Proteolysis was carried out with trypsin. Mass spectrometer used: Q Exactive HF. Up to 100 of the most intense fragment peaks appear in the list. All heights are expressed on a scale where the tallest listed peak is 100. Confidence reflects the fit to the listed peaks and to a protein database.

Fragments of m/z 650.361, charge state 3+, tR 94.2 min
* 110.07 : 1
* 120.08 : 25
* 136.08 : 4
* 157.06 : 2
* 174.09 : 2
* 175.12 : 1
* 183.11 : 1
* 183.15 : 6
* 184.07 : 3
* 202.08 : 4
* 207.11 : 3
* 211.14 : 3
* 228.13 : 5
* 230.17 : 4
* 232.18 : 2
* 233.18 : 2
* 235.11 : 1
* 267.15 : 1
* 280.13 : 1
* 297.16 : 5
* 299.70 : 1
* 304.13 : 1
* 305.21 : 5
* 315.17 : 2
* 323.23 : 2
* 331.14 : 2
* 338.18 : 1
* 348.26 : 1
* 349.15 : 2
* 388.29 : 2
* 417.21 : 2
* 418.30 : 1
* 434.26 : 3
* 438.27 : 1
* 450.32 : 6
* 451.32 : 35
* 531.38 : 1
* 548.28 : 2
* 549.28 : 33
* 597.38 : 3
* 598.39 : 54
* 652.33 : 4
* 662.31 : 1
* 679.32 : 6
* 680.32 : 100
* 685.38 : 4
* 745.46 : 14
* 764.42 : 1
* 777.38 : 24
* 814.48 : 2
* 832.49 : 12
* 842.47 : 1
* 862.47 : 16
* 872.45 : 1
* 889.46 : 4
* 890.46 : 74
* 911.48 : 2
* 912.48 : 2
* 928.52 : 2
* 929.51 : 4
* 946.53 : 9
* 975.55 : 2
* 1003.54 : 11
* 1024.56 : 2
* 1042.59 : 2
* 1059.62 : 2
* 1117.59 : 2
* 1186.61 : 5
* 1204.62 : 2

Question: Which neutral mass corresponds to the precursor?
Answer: The m/z less the proton mass (1.00728), all multiplied by 3, is 1948.061 Da.

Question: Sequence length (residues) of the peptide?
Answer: It contains 11 residues.

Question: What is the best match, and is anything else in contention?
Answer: [TMTpro]-EDMPIINSFFK[TMTpro] (0.99)

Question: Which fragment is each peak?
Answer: Imm-F (120.08), int NS-CO (174.09), int PI-CO (183.15), int NS-H2O (184.07), int NS (202.08), int SF-CO (207.11), int PI (211.14), int IN (228.13), int SF (235.11), int INS-H2O (297.16), y2++ (299.70), whole tag (305.21), int INS (315.17), int NSF-H2O (331.14), int NSF (349.15), b1 (434.26), int PIIN (438.27), y1 (451.32), b2 (549.28), y2 (598.39), a3 (652.33), b3-H2O (662.31), b3 (680.32), y3 (745.46), b4 (777.38), y4-H2O (814.48), y4 (832.49), a5 (862.47), b5-H2O (872.45), b5 (890.46), y5-H2O (928.52), y5-NH3 (929.51), y5 (946.53), a6 (975.55), b6 (1003.54), y6-NH3 (1042.59), y6 (1059.62), b7 (1117.59), b8-H2O (1186.61), b8 (1204.62)

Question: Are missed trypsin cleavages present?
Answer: No site was missed.